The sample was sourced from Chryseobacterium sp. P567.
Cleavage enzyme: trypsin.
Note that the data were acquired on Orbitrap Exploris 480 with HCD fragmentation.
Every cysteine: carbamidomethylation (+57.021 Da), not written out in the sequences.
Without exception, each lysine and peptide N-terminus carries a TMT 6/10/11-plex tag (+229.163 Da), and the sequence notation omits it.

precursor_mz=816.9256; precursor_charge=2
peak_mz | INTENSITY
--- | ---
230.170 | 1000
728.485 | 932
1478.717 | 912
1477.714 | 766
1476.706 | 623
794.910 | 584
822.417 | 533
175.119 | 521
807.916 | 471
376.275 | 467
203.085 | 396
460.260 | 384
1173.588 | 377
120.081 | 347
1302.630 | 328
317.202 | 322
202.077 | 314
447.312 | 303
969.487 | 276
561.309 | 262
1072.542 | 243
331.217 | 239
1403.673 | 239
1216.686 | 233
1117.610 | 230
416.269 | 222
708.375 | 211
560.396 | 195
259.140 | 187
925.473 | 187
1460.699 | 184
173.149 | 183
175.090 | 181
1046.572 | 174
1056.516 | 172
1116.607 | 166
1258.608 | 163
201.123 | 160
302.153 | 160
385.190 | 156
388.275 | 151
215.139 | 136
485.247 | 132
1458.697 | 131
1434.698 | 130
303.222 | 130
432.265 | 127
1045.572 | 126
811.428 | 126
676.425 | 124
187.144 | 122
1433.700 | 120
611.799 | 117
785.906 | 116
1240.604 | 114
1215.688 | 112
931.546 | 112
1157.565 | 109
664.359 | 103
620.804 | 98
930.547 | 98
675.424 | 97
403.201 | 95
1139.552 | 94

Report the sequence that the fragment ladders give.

The neutral mass calculated from the precursor m/z 816.9256 and charge 2+ is 1631.837 Da.

y series, C-terminal end first, starting from the mass of water plus a proton (19.018):
y1 175.119: +156.101 = R
y(n) 664.359: +489.240 = an unread stretch
y(n) 811.428: +147.069 = F
y(n) 925.473: +114.045 = N
y(n) 1072.542: +147.069 = F
y(n) 1173.588: +101.046 = T
y(n) 1302.630: +129.042 = E
Taking the last y ion from MH+ leaves 330.21 = T with the terminal +229.16

From the N-terminus, the b series, with one proton (1.007) as its origin:
b1 331.217: +330.210 = T with the terminal +229.16
b2 460.260: +129.043 = E
b3 561.309: +101.049 = T
b4 708.375: +147.066 = F
b5 822.417: +114.042 = N
b6 969.487: +147.070 = F
b7 1056.516: +87.029 = S
b8 1157.565: +101.049 = T
b9 1258.608: +101.043 = T
How far from the last b ion to MH+ minus water? 356.23 = an unread stretch

Across the two ladders, b 1258.608 to the complement of y 175.119: 200.12 = possibly L/I + S, or T + V

The steps fix TETFNFSTT(200.12 Da)R, where a mass stands for residues that they leave open.

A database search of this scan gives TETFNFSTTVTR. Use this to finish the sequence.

VT weighs 200.116, for the gap of 200.12.
Its calculated mass is 1631.836 Da, and the precursor gives 1631.837.

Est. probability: 99%
Fragment assignments: 230.170 (whole tag), 822.417 (b5), 175.119 (y1), 807.916 (p-H2O^2), 460.260 (b2), 1173.588 (y10), 120.081 (immonium F), 1302.630 (y11), 969.487 (b6), 561.309 (b3), 1072.542 (y9), 331.217 (b1), 708.375 (b4), 259.140 (y2-NH3), 925.473 (y8), 1056.516 (b7), 1258.608 (b9), 303.222 (a1), 432.265 (a2), 811.428 (y7), 1240.604 (b9-H2O), 1157.565 (b8), 664.359 (y6), 1139.552 (b8-H2O)